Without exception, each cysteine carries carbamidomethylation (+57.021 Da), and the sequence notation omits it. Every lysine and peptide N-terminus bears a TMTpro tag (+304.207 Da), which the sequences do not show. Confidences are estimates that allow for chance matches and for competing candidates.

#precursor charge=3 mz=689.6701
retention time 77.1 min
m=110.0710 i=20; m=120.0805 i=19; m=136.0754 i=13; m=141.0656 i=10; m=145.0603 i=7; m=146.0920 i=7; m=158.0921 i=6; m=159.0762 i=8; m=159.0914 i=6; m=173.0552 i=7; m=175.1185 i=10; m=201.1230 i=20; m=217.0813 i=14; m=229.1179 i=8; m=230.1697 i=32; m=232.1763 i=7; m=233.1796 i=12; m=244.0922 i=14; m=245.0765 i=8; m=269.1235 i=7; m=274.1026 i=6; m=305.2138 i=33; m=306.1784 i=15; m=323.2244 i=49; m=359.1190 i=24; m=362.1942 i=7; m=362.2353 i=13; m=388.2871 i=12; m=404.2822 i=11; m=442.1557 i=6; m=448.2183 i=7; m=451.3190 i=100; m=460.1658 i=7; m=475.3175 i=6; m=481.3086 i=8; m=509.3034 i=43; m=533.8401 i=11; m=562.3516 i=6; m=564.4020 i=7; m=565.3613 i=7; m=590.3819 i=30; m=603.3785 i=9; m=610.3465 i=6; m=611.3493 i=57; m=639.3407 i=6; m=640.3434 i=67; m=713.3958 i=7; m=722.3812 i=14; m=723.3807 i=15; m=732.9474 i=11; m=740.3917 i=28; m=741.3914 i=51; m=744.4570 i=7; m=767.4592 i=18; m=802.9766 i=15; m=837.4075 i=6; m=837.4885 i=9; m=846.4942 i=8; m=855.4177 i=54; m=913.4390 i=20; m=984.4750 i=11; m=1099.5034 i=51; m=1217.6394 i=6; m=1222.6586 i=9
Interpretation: GFMTN(deam)GADIDECK (prob. 95%)
Mods: deamidation on N5
Molecular formula: C75[13C]14H141N17[15N]4O30S2
Calculated monoisotopic mass: 2065.9946 Da
Error: -2.9 ppm
Matched intensity: 63%
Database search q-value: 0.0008
Source protein: Fibrillin-1 (FBN1, P35555)
Protein positions: 2395-2407
Species: Homo sapiens
Observed mass: 2065.988 Da
What each peak is: 451.3190 is y1, 640.3434 is b3, 611.3493 is y2, 855.4177 is y4, 1099.5034 is b8, 741.3914 is b4, 509.3034 is b2, 305.2138 is whole tag, 740.3917 is y3, 359.1190 is int(N(deam)GAD), 201.1230 is int(DI-CO), 913.4390 is b6, 120.0805 is imm(F), 306.1784 is y2++, 723.3807 is b4-H2O, 722.3812 is y3-H2O, 244.0922 is int(N(deam)GA), 217.0813 is int(TN(deam)), 362.2353 is b1, 984.4750 is b7, 229.1179 is int(DI), 481.3086 is a2, 245.0765 is int(DE), 173.0552 is int(N(deam)G), 145.0603 is int(N(deam)G-CO), 713.3958 is a4, 274.1026 is int(TN(deam)G), 837.4075 is y4-H2O

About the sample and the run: Taxonomy: Homo sapiens. The proteins had been digested by trypsin. Which instrument and fragmentation? Orbitrap Exploris 480 and HCD.